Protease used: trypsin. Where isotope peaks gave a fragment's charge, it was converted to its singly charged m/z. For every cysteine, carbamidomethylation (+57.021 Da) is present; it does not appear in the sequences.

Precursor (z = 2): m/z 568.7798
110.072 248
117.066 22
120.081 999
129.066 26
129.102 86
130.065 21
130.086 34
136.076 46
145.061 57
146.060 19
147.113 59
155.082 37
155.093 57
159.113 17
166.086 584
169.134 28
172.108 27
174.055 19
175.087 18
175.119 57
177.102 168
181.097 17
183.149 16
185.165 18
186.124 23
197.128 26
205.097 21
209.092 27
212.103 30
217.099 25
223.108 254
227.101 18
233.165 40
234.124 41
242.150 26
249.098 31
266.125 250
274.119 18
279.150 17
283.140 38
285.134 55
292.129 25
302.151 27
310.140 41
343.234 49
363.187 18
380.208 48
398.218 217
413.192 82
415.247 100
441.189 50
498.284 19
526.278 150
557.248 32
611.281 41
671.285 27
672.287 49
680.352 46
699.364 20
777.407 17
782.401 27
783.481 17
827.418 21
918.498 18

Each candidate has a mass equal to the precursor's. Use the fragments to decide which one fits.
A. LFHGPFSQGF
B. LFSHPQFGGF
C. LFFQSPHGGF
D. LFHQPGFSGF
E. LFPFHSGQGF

Best fit: D

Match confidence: secure, 99%
Labelled peaks:
  166.086 y1
  223.108 y2
  310.140 y3
  611.281 y6
  398.218 b3
  526.278 b4
  680.352 b6
  827.418 b7
  205.097 y2-H2O
  292.129 y3-H2O
  380.208 b3-H2O
  233.165 a2
  498.284 a4
  117.066 internal SG-CO
  145.061 internal SG
  155.082 internal PG
  266.125 internal HQ
  283.140 internal QPG
  285.134 internal FH
  302.151 internal PGF
  413.192 internal FHQ
  110.072 immonium H
  120.081 immonium F